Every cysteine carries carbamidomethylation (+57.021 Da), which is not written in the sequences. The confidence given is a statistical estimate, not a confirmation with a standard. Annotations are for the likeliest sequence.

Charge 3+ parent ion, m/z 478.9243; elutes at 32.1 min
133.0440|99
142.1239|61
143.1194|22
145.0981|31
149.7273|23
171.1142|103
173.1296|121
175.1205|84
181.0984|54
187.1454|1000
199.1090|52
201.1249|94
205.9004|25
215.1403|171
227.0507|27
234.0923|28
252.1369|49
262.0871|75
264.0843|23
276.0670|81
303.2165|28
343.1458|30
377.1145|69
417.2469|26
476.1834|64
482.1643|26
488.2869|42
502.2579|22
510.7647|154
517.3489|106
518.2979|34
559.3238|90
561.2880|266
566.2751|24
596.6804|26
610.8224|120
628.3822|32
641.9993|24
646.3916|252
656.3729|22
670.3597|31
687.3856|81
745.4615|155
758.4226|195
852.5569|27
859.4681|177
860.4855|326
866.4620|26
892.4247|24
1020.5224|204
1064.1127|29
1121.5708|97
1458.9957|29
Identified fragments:
303.2165	y2
517.3489	y4
646.3916	y5
745.4615	y6
860.4855	y7
1020.5224	y8
510.7647	y8++
1121.5708	y9
561.2880	y9++
610.8224	y10++
215.1403	b2
628.3822	y5-H2O
187.1454	a2
173.1296	int VT-CO
201.1249	int VT
234.0923	int TC-CO
262.0871	int TC
276.0670	int CD
377.1145	int TCD
476.1834	int VTCD
133.0440	imm C(cam)
Shortlist:
  TIVTCDVETLRK: 99%
Calculated mass: 1433.7548 Da
Mass error: -2.6 ppm
Explained intensity: 70%
Protein match: E3 ubiquitin-protein ligase RNF25 (LOC113501800, A0A7E5WEL0)
Residues: 191-202
Neutral mass: 1433.751 Da
Order not shown by the fragments: T1-I2, T9-L10, R11-K12

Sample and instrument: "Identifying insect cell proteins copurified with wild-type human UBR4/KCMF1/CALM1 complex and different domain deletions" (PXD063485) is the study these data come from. The sample was obtained from Trichoplusia ni. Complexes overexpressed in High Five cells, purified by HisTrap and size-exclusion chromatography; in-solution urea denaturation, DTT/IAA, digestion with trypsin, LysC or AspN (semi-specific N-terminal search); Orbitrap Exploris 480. Sample details: strain: High Five cells; material: purified recombinant human UBR4/KCMF1/CALM1 complex with copurified insect proteins; extract: HisTrap affinity and size-exclusion purification. The peptides result from digestion with trypsin. Mass spectrometer: Orbitrap Exploris 480. Fragmentation method: HCD.